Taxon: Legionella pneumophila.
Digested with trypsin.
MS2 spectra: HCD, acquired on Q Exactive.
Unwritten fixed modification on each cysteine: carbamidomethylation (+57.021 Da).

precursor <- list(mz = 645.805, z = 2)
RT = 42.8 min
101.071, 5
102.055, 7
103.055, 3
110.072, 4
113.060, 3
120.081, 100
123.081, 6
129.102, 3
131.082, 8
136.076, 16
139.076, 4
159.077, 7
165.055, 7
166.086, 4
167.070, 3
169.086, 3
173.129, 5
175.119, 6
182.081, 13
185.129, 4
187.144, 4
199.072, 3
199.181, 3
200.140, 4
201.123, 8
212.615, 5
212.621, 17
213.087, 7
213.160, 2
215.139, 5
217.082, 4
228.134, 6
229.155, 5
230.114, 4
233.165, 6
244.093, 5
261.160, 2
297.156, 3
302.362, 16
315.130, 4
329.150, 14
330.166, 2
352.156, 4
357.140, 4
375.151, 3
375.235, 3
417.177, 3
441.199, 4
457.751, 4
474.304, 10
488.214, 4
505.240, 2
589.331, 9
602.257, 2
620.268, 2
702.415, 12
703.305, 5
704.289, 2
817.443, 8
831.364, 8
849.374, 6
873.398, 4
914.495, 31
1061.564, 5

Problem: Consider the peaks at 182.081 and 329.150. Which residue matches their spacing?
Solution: The interval measures 147.069 and matches phenylalanine (F), residue mass 147.068.

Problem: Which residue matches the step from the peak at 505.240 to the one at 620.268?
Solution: Observed difference: 115.028. Matching residue: aspartate (D). Residue mass: 115.027.

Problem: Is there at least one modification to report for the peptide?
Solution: No reportable modification.

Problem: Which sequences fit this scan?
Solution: QFSAADTQLFY
Conf.: near certain, 99%

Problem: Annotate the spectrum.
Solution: 101.071 (a1), 120.081 (immonium F), 136.076 (immonium Y), 182.081 (y1), 230.114 (internal SAA), 329.150 (y2), 417.177 (b4-NH3), 488.214 (b5-NH3), 505.240 (b5), 602.257 (b6-H2O), 620.268 (b6), 703.305 (b7-H2O), 704.289 (b7-NH3), 831.364 (b8-H2O), 849.374 (b8)

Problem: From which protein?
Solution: DNA polymerase III subunit gamma/tau (dnaZX, Q5ZRX2), residues 317 to 327.